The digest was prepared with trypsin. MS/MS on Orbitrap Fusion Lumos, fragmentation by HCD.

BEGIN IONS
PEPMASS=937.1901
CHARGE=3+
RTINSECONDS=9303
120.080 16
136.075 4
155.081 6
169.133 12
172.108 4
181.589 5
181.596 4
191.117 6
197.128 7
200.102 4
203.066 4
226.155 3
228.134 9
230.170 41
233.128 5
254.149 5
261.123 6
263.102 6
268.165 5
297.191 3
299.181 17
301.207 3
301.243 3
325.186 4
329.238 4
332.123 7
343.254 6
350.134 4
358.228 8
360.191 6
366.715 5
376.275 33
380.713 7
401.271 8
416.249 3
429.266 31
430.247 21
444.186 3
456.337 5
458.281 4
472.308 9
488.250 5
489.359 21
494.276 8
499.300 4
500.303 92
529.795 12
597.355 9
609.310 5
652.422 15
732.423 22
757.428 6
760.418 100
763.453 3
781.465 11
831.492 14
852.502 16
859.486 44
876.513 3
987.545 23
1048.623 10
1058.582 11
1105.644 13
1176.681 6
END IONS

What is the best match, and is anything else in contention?
[+229.1629]-AGAAPYVQAFDSLLAGPVAEYLK[+229.1629]
Confidence in the match: 0.99

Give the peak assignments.
120.08: immonium F, 136.08: immonium Y, 155.08: internal GP, 169.13: internal PV-CO, 172.11: internal QA-CO, 197.13: internal PV, 200.10: internal QA, 203.07: internal DS, 228.13: internal VQ, 230.17: tag ion, 233.13: internal PY-CO, 254.15: internal GPV, 261.12: internal PY, 263.10: internal FD, 268.17: internal PVA, 301.21: b(1), 325.19: internal AGPV, 332.12: internal FDS-H2O, 350.13: internal FDS, 358.23: b(2), 360.19: internal PYV, 376.28: y(1), 401.27: a(3), 429.27: b(3), 472.31: a(4), 488.25: internal PYVQ, 489.36: y(2), 500.30: b(4), 597.36: b(5), 652.42: y(3), 732.42: a(6), 760.42: b(6), 763.45: y(4)-H2O, 781.47: y(4), 831.49: a(7), 852.50: y(5), 859.49: b(7), 987.55: b(8), 1048.62: y(7), 1058.58: b(9), 1105.64: y(8), 1176.68: y(9)

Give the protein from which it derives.
Adenylyl cyclase-associated protein (CAP1, A0A0B8S0B1), residues 38 to 60.

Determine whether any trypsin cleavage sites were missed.
No missed sites.